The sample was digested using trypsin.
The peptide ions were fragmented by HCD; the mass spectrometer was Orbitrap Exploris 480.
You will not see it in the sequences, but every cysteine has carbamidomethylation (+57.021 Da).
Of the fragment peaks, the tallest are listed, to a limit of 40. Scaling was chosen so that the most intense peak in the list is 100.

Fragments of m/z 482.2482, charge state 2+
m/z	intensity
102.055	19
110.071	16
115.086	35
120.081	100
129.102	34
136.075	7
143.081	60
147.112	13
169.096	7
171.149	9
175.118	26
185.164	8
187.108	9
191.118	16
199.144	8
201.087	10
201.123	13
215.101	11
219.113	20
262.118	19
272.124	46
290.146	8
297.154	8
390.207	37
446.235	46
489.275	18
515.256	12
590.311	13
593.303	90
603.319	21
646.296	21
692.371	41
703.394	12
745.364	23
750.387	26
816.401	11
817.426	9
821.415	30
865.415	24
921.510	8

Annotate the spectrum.
175.118 is y1 +R, 290.146 is y2 +D, 446.235 is y4 +GV, 593.303 is y5 +F, 297.154 is y5++, 692.371 is y6 +V, 821.415 is y7 +E, 143.081 is b2 +AA, 272.124 is b3 +E, 115.086 is a2, 201.087 is int(AE), 102.055 is immonium E, 120.081 is immonium F

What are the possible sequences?
AAEVFGVDR
Confidence: firm, 99%
Competing matches: none
Another precursor seems to contribute: VDFNVGTGR, charge 2, m/z 482.74; its peaks: 215.101 is b2, 390.207 is y4, 489.275 is y5, 603.319 is y6, 750.387 is y7, 865.415 is y8